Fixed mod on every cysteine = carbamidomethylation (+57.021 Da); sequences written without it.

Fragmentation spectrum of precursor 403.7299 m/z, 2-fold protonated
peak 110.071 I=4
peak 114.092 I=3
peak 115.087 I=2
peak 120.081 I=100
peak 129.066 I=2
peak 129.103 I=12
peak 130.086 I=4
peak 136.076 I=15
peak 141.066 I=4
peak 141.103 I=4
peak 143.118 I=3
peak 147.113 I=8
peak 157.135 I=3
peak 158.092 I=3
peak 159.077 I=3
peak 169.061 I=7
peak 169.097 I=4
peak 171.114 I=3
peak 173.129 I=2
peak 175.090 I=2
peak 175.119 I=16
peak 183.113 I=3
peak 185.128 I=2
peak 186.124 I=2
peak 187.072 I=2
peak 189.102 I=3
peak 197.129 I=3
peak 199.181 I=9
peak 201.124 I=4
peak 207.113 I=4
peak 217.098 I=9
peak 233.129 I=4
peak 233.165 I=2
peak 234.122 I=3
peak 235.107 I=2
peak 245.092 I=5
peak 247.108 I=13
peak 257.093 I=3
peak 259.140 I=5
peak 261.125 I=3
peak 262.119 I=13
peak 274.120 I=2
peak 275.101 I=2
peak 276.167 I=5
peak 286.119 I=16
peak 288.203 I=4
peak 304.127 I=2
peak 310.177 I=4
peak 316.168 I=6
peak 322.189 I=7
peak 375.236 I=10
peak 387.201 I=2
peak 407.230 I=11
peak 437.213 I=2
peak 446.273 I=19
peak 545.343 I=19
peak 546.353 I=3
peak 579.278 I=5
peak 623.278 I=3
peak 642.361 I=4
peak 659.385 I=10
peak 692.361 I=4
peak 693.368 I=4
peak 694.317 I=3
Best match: FNVAVTR - 0.99
Theoretical neutral mass: 805.4446 Da; Precursor error: +0.8 ppm; Matched intensity: 51%; Cleavages seen: 6 of 6; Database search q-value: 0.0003; Organism: Homo sapiens; Neutral mass: 805.445 Da; Stretches of unproven order: none
Fragment matches:
ion	m/z
F immonium	120.081
y5+	545.343
y4+	446.273
y1+	175.119
b2+	262.119
y3+	375.236
y6+	659.385
y2-NH3+	259.140
b2-NH3+	245.092
y2+	276.167
internal VT	201.124
y6-NH3+	642.361
y1-NH3+	158.092
a2+	234.122
internal VA-CO	143.118
internal VA	171.114
internal VT-H2O	183.113
internal VT-CO	173.129

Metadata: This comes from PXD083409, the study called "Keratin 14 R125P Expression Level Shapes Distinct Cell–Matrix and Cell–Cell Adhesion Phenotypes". Species sampled: Homo sapiens. Conditions of this sample: material: integrin adhesion complexes from keratinocytes; time: 72 h culture; extract: DTBP-crosslinked integrin adhesion complex isolation, in-gel trypsin digestion. Digest: trypsin. The peptides were measured on Q Exactive HF.